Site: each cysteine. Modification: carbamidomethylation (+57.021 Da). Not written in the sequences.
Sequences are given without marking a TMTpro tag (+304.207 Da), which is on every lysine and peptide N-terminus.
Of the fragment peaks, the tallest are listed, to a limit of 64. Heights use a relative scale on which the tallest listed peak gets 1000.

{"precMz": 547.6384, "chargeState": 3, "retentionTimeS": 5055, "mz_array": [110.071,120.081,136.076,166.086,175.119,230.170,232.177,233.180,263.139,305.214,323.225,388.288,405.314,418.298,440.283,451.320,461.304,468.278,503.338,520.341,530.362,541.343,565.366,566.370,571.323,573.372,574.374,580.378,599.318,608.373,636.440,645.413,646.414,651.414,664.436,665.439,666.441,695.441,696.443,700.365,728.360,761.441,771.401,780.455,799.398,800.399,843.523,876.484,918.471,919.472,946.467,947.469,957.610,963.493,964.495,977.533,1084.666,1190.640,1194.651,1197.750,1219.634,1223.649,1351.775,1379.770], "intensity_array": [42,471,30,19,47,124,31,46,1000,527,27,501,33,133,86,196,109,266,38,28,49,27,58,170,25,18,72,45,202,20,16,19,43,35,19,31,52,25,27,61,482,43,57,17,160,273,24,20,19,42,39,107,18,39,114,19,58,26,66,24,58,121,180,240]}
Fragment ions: 166.09 -> y1 +F | 263.14 -> y2 +P | 695.44 -> y3 +K | 468.28 -> b1 +Y | 599.32 -> b2 +M | 728.36 -> b3 +E | 799.40 -> b4 +A | 946.47 -> b5 +F | 440.28 -> a1 | 571.32 -> a2 | 700.37 -> a3 | 771.40 -> a4 | 918.47 -> a5 | 530.36 -> int. KP | 580.38 -> int. FK | 651.41 -> int. AFK | 780.46 -> int. EAFK | 120.08 -> immonium F | 136.08 -> immonium Y | 305.21 -> cleaved tag
Leading candidate: YMEAFKPF (high, 99%)
Mods: only the fixed ones
Monoisotopic mass: 1639.8929 Da
Precursor error: +0.3 ppm
Species: Rattus norvegicus
Measured neutral mass: 1639.893 Da
Termini: one end was not made by the enzyme
Order not fixed by the main ion series: none

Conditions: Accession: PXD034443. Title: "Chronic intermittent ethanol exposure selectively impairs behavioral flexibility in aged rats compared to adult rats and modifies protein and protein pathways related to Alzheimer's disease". Taxon: Rattus norvegicus. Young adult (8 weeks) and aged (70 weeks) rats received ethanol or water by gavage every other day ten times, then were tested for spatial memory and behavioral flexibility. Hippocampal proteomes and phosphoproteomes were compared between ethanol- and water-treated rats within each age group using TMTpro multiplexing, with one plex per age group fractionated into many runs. Recorded for this sample: material: hippocampus; time: young adult (8 weeks old at start); tmt mix: ethanol gavage and water gavage rats; fraction: 14. Proteins were cut into peptides with trypsin. Tandem mass spectra were obtained on Q Exactive HF.